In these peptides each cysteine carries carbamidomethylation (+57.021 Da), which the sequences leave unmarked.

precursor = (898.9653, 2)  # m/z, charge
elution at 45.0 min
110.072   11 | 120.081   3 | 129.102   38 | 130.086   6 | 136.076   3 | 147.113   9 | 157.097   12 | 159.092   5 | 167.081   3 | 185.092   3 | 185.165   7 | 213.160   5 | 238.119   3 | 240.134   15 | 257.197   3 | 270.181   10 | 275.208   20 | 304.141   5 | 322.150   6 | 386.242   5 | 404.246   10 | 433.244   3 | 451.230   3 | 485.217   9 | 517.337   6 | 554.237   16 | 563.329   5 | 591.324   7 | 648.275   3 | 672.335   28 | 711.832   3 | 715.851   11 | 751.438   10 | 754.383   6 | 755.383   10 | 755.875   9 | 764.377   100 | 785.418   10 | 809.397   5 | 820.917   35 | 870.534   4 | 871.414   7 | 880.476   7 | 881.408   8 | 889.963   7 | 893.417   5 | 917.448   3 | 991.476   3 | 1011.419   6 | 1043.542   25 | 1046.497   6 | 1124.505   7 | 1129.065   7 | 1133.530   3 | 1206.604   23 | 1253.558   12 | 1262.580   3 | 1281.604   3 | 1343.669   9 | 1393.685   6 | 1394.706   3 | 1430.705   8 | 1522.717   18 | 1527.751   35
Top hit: GVLPSHYYESFLEKK
Confidence: 99%
Mass error: +0.9 ppm; Share of listed intensity explained: 81%; Bonds covered: 13 of 14; Neutral mass: 1795.916 Da
Fragment ions: y1 = 147.113, y2 = 275.208, y3 = 404.246, y4 = 517.337, y6 = 751.438, y7 = 880.476, y8 = 1043.542, y9 = 1206.604, y10 = 1343.669, y10 2+ = 672.335, y11 = 1430.705, y11 2+ = 715.851, y12 = 1527.751, y12 2+ = 764.377, y13 2+ = 820.917, b2 = 157.097, b3 = 270.181, b6 = 591.324, b7 = 754.383, b8 = 917.448, b9 = 1046.497, b10 = 1133.530, b12 = 1393.685, b13 = 1522.717, y1-NH3 = 130.086, y2-H2O = 257.197, y3-H2O = 386.242, y12-H2O 2+ = 755.383, y12-NH3 2+ = 755.875, b11-H2O = 1262.580, a2 = 129.102, a6 = 563.329, prec-H2O 2+ = 889.963, internal PS-H2O = 167.081, internal PS = 185.092, internal VL-CO = 185.165, internal VL = 213.160, internal PSH-H2O = 304.141, internal PSH = 322.150, internal PSHY = 485.217, internal PSHYY = 648.275, immonium H = 110.072, immonium F = 120.081, immonium Y = 136.076

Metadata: Sample organism: Homo sapiens. Peptides were produced with trypsin as the protease. The fragments were produced by HCD.